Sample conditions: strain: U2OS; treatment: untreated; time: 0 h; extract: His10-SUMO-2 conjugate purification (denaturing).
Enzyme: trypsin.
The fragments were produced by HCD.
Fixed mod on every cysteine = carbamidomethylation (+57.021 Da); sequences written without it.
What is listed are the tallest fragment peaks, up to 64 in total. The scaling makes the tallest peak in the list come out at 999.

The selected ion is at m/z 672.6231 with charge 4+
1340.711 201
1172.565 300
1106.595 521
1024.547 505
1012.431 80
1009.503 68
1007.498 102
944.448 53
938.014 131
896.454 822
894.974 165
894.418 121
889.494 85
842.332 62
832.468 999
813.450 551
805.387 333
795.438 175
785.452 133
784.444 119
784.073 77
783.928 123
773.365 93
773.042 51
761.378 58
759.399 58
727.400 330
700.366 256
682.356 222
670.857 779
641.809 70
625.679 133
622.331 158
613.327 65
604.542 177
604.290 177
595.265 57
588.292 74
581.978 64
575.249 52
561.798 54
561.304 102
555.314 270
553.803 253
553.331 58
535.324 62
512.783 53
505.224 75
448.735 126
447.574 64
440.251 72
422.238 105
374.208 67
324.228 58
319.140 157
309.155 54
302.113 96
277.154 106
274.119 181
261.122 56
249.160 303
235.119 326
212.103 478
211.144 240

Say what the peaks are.
759.399: y6
896.454: y7
448.735: y7 2+
1106.595: y9
553.803: y9 2+
622.331: y10 2+
1340.711: y11
670.857: y11 2+
447.574: y11 3+
727.400: y12 2+
832.468: y14 2+
555.314: y14 3+
889.494: y15 2+
938.014: y16 2+
625.679: y16 3+
211.144: b2
374.208: b3
700.366: b7
813.450: b8
1024.547: b10
613.327: y5-NH3
682.356: b7-H2O
795.438: b8-H2O
785.452: a8
212.103: PN internal
235.119: PH internal
261.122: PY internal
309.155: PNP internal
324.228: PLL internal
422.238: LPNP internal
440.251: PAGTL internal
535.324: PNPLL internal

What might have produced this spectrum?
IPYPAGTLPNPLLPHPLHENEVLR (0.98)

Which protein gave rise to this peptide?
Atrophin-1 (ATN1, P54259), residues 1092 to 1115.

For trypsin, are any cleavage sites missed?
Missed cleavages: none.

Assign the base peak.
The peak at m/z 832.468 is assigned to y14 2+, which represents the last 14 residues (PLLPHPLHENEVLR), charge 2+.

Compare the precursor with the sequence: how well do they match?
The computed m/z is 672.6222; the error is therefore +1.4 ppm.